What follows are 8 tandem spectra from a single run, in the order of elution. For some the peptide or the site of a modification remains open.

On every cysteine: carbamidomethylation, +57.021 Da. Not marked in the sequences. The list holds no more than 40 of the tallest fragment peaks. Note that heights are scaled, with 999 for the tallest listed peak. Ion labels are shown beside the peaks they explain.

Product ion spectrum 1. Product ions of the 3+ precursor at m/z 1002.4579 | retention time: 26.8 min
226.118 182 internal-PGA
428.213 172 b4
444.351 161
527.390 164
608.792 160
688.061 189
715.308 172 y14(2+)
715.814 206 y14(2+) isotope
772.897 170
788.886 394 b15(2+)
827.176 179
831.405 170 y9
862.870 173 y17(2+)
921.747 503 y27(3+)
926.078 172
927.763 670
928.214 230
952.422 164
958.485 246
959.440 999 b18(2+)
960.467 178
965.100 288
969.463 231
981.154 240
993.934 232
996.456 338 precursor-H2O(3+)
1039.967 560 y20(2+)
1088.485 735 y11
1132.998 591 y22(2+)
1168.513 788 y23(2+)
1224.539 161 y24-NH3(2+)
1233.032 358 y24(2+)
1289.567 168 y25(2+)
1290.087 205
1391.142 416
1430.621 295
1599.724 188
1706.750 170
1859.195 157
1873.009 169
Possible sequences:
1. LEGQLEAGEPKEGTHPEDPCPGAGAAMEK 0.90

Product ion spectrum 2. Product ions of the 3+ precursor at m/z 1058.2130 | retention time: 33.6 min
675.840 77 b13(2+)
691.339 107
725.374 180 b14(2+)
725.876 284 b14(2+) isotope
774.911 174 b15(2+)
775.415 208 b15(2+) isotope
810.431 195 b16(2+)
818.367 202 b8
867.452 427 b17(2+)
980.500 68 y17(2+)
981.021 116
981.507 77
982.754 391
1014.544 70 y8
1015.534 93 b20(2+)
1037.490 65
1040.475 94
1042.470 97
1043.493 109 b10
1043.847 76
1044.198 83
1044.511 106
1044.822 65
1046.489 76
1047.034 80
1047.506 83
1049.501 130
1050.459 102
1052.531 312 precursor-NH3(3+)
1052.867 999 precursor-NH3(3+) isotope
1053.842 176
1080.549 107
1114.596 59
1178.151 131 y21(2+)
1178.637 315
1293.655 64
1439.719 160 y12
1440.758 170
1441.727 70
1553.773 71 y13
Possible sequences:
1. SSSRTPSDKPVAHVVANPQAEGQLQWLNR 0.90

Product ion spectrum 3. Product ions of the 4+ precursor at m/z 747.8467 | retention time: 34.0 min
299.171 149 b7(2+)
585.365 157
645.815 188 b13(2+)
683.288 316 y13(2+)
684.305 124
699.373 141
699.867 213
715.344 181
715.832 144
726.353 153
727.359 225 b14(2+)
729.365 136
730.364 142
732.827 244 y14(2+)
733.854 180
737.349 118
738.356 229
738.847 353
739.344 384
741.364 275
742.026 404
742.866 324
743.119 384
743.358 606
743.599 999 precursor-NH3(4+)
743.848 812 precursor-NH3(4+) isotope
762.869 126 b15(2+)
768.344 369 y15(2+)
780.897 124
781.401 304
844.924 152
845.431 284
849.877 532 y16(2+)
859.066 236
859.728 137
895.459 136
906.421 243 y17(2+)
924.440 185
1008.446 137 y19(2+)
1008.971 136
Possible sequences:
1. RGGVGVATCDGFLYAVGGHDAPASNHCSR 0.90

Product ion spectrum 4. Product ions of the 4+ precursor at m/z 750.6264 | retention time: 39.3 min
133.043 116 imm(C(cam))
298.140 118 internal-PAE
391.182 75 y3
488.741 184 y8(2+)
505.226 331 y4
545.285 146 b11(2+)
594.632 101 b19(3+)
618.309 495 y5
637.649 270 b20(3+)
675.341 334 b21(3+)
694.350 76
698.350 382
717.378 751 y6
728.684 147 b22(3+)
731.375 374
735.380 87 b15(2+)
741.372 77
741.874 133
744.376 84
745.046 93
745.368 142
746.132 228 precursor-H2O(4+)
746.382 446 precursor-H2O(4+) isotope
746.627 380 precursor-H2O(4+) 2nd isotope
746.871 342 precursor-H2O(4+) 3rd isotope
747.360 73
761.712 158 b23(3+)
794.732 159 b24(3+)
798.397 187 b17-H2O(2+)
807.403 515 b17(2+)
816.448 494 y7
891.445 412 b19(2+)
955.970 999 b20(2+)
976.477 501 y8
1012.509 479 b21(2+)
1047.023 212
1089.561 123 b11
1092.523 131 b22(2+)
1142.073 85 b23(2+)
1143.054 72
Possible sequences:
1. LATVKSGMSDVHAATGSPAELCVVLNDEK 0.90

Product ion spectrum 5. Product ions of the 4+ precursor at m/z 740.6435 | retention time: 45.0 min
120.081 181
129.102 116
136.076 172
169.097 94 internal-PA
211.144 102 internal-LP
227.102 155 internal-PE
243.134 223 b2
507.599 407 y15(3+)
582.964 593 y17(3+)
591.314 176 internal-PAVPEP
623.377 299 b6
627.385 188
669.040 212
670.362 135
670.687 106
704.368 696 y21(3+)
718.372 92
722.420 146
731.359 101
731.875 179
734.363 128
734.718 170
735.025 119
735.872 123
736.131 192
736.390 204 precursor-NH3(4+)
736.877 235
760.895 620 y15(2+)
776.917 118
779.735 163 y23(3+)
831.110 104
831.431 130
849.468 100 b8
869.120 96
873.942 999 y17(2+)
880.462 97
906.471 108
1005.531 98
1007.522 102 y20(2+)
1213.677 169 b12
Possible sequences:
1. LELPAVPEPPAVPEPPEGLDSGSGKAHLR 0.60

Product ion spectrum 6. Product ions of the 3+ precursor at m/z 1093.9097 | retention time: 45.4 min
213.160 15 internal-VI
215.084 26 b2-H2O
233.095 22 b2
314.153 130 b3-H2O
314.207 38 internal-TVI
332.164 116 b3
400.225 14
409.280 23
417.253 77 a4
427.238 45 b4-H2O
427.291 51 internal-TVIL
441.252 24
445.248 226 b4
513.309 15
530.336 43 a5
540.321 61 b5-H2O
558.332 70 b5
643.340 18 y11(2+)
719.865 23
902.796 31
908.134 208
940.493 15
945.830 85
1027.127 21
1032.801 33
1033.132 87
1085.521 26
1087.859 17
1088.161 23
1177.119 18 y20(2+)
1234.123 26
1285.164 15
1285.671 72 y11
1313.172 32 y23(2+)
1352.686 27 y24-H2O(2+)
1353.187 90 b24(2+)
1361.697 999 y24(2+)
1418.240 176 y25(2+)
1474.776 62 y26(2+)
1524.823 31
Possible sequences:
1. MTVILPGTNSQNQRINVQPLNEQESLLSR 0.90

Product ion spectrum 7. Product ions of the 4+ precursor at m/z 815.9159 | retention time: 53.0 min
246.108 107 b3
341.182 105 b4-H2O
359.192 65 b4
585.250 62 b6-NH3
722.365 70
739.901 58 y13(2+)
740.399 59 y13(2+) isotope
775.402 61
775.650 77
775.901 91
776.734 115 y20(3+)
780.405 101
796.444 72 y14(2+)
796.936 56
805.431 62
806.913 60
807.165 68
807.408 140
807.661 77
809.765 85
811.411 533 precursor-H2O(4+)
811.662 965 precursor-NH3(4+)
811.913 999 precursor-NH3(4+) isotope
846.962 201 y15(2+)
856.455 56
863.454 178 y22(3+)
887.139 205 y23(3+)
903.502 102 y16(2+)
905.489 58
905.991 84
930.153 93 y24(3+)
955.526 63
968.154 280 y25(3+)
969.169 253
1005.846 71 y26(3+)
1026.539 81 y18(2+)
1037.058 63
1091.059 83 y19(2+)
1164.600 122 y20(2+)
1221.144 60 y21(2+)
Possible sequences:
1. SGTINEAFLFEDMITLNEKPTTGKELSFK 0.90

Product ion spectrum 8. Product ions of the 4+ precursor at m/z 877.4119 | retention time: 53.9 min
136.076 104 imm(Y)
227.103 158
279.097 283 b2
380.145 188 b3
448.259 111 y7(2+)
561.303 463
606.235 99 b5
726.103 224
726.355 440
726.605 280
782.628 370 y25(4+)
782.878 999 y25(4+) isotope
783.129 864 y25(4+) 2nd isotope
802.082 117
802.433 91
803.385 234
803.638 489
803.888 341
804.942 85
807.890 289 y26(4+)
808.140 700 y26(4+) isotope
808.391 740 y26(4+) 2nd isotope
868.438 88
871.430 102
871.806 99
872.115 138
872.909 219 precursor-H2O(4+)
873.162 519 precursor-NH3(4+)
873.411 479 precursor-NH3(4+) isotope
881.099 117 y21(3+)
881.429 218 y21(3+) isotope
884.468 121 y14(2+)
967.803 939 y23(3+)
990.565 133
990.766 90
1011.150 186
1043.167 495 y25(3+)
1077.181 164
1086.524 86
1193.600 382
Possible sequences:
1. YDTPEPYSEQDLWDWLRNSTDLQEPRPR 0.60

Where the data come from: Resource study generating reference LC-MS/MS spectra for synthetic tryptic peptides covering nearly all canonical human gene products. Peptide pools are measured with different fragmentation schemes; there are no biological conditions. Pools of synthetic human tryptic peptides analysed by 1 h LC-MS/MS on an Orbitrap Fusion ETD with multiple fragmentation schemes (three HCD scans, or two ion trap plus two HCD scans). Recorded for this sample: run type: standard. Note that fragmentation was by HCD. Material: synthetic peptides.